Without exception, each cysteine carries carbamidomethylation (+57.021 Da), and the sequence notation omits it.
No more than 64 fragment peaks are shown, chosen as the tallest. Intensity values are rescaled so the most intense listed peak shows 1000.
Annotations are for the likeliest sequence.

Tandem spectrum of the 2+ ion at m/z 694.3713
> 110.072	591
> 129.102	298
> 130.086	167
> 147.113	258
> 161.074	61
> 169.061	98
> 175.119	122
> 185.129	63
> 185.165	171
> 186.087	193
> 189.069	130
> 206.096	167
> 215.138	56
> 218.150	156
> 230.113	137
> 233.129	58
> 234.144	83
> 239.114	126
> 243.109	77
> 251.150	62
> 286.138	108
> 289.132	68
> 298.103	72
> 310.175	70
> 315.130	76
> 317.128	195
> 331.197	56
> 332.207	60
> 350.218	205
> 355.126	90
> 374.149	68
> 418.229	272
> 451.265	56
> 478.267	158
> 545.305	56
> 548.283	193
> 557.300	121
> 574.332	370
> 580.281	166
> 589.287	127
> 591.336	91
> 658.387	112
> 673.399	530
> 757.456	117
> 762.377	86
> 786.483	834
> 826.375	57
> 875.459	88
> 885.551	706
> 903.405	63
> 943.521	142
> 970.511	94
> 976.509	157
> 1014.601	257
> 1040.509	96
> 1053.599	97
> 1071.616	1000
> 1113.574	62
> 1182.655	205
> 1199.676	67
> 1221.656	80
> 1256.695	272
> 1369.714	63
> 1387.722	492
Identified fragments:
147.113  y1 +K
234.144  y2 +S
418.229  y4 +PS
574.332  y5 +R
673.399  y6 +V
786.483  y7 +I
885.551  y8 +V
1014.601  y9 +E
1071.616  y10 +G
1199.676  y11 +Q
1256.695  y12 +G
189.069  b2 +MG
317.128  b3 +Q
374.149  b4 +G
970.511  b9
129.102  y1-H2O
130.086  y1-NH3
557.300  y5-NH3
1053.599  y10-H2O
1182.655  y11-NH3
591.336  y11-H2O 2+
161.074  a2
289.132  a3
186.087  internal-GQ
243.109  internal-GQG
286.138  internal-GEV
315.130  internal-QGE
Peptide candidates:
#1 MGQGEVIVRPSSK (prob. 99%)
Molecular formula: C58H102N18O19S | Precursor mass error: -0.6 ppm | Cleavages seen: 11 of 12 | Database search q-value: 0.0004 | Order taken from the database: P10-S11

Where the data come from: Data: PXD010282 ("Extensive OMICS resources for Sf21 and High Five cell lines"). Organisms in this study: Spodoptera frugiperda and Trichoplusia ni. Enzyme: trypsin. The software merged each recognised isotope cluster into one peak at charge 1.